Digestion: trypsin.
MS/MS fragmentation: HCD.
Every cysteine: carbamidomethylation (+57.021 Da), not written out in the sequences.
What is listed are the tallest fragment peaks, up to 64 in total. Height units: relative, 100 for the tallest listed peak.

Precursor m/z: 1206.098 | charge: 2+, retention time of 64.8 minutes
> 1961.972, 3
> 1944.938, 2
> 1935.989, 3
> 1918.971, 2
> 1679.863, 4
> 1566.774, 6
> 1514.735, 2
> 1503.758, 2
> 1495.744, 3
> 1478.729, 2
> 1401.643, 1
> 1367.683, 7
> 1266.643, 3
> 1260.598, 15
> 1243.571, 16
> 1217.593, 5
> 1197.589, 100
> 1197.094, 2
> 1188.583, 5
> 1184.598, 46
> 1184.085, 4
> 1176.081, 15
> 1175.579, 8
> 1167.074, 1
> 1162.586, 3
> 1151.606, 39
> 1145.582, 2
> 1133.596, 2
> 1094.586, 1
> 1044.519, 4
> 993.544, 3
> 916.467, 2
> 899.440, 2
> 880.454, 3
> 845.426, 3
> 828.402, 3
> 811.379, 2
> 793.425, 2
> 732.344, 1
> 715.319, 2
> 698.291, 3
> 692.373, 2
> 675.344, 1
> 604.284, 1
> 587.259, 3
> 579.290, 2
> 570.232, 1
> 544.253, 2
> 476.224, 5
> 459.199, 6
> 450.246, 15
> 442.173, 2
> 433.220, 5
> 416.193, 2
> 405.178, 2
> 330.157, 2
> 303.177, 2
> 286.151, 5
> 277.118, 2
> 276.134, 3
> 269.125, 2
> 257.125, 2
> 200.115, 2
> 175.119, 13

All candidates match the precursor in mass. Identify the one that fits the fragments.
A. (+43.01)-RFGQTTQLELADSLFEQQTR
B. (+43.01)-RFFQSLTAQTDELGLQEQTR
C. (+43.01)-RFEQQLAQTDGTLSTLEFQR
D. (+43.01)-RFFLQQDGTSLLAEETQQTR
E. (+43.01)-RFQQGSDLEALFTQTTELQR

(+43.01)-RFEQQLAQTDGTLSTLEFQR, option C.

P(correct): 99%
Annotation:
m/z 175.119: y_1
m/z 200.115: b_1
m/z 257.125: int QQ
m/z 276.134: int FQ
m/z 277.118: int FE
m/z 286.151: y_2-NH3
m/z 303.177: y_2
m/z 330.157: b_2-NH3
m/z 405.178: int FEQ
m/z 433.220: y_3-NH3
m/z 450.246: y_3
m/z 459.199: b_3-NH3
m/z 476.224: b_3
m/z 579.290: y_4
m/z 587.259: b_4-NH3
m/z 604.284: b_4
m/z 675.344: y_5-NH3
m/z 692.373: y_5
m/z 715.319: b_5-NH3
m/z 732.344: b_5
m/z 793.425: y_6
m/z 828.402: b_6-NH3
m/z 845.426: b_6
m/z 880.454: y_7
m/z 899.440: b_7-NH3
m/z 916.467: b_7
m/z 993.544: y_8
m/z 1044.519: b_8
m/z 1094.586: y_9
m/z 1133.596: y_10-H2O
m/z 1145.582: b_9
m/z 1151.606: y_10
m/z 1197.094: precursor-H2O^2
m/z 1197.589: precursor-NH3^2
m/z 1243.571: b_10-NH3
m/z 1260.598: b_10
m/z 1266.643: y_11
m/z 1367.683: y_12
m/z 1401.643: b_12-NH3
m/z 1478.729: y_13-NH3
m/z 1495.744: y_13
m/z 1514.735: b_13-NH3
m/z 1566.774: y_14
m/z 1679.863: y_15
m/z 1918.971: y_17-NH3
m/z 1935.989: y_17
m/z 1944.938: b_17-NH3
m/z 1961.972: b_17